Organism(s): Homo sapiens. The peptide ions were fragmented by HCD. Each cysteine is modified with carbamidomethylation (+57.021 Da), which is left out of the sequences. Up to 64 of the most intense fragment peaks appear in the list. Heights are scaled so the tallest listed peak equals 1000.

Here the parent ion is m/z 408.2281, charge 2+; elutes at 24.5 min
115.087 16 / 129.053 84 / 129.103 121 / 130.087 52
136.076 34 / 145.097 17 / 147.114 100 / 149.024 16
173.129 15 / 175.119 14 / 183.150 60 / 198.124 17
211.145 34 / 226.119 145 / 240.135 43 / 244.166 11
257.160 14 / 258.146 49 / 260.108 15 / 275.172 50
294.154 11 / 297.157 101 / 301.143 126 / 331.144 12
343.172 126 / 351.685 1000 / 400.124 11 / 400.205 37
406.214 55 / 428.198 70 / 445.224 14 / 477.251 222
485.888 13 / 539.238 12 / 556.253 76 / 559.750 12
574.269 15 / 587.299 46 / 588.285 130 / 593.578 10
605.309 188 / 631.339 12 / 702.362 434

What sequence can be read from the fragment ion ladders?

The 2+ precursor at m/z 408.2281 corresponds to a neutral mass of 814.442 Da.

We read the y series from the C-terminus, starting from water plus a proton (19.018):
y1 147.114: +128.096 = K
y2 275.172: +128.058 = Q
y3 406.214: +131.042 = M
y4 477.251: +71.037 = A
y5 605.309: +128.058 = Q
y6 702.362: +97.053 = P
Remainder from the last y ion to MH+: 113.09 = L/I

Spectrum assigned to IPQAMQK (calc. 814.437 Da). The masses do not tell L from I, so that choice is not read from the ladders.

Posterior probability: 0.99
Ion assignments: 351.685 -> y6++; 702.362 -> y6+; 477.251 -> y4+; 605.309 -> y5+; 226.119 -> internal PQ; 588.285 -> y5-NH3+; 343.172 -> y6-NH3++; 129.103 -> y1-H2O+; 297.157 -> internal PQA; 147.114 -> y1+; 556.253 -> internal PQAMQ; 428.198 -> internal PQAM; 183.150 -> a2+; 406.214 -> y3+; 130.087 -> y1-NH3+; 275.172 -> y2+; 258.146 -> y2-NH3+; 211.145 -> b2+; 198.124 -> internal PQ-CO; 260.108 -> internal MQ; 257.160 -> y2-H2O+; 331.144 -> internal QAM